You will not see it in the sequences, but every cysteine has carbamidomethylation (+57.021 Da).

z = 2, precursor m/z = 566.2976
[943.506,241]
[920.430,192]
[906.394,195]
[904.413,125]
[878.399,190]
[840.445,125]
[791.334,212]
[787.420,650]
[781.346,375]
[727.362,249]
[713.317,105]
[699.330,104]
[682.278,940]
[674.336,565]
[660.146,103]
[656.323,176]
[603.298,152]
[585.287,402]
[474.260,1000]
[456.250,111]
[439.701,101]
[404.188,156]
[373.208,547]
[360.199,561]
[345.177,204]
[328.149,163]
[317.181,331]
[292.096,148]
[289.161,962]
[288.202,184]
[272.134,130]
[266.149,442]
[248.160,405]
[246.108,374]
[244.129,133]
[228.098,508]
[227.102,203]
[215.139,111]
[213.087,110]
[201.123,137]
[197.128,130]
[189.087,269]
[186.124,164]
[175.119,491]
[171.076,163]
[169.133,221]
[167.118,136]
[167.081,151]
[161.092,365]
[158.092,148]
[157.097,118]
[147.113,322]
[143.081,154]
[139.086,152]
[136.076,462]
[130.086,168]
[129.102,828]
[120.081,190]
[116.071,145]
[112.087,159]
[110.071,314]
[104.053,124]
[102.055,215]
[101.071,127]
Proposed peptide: TSGVIAEPETK 0.99
Mass error: -1.1 ppm
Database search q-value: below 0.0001
Peak labels:
y_1 147.113
y_2 248.160
y_4 474.260
y_5 603.298
y_6 674.336
y_7 787.420
y_9 943.506
b_2 189.087
b_3 246.108
b_4 345.177
y_1-18 129.102
y_1-17 130.086
y_4-18 456.250
y_5-18 585.287
y_6-18 656.323
b_2-18 171.076
b_3-18 228.098
a_2 161.092
a_4 317.181
internal-SGV 244.129
internal-PET 328.149
Imm-E 102.055

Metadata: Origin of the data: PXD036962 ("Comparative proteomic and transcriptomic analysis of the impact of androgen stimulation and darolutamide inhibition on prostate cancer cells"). The sample comes from Homo sapiens. Experimental condition: strain: VCaP; material: prostate cancer cell line. enzyme=trypsin. Acquisition details: instrument Q Exactive Plus, fragmentation HCD.